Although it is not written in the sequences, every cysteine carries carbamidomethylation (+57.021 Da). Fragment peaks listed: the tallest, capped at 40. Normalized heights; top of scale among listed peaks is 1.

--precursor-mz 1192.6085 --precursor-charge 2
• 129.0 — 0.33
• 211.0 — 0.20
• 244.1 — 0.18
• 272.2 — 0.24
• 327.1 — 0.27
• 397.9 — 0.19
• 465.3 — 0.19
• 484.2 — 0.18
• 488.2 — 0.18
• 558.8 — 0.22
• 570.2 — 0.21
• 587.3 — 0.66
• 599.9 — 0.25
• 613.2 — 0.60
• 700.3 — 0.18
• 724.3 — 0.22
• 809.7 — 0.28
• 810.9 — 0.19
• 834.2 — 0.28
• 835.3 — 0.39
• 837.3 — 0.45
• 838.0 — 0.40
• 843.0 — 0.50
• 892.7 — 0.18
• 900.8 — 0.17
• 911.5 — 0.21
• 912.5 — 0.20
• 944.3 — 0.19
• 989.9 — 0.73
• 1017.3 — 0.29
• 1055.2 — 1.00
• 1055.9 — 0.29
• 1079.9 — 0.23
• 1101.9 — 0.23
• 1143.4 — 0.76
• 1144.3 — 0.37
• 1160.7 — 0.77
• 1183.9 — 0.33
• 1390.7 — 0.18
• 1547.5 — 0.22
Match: FIINVIHPTNDM[Oxidation]LCSDIIPR (90%)
Modified residues: oxidation on M12
Elemental formula: C105H170N28O31S2
Theoretical neutral mass: 2383.2028 Da
Precursor mass error: -0.2 ppm
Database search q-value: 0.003
Taxon: Drosophila melanogaster
Marked peaks: 272.2 [y(2)+]; 488.2 [b(4)+]; 570.2 [b(5)-NH3+]; 587.3 [b(5)+]; 613.2 [y(5)+]; 700.3 [b(6)+ or y(6)+]; 837.3 [b(7)+]; 843.0 [y(14)++ or b(14)++]; 1017.3 [b(9)-H2O+]; 1183.9 [precursor-H2O++]; 1547.5 [y(13)+]

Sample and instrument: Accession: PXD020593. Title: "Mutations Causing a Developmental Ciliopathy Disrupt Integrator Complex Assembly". The study covers Drosophila melanogaster and Homo sapiens. Protease used: trypsin. Instrument = Orbitrap Fusion. The fragment scans are low resolution (about ±0.5 m/z).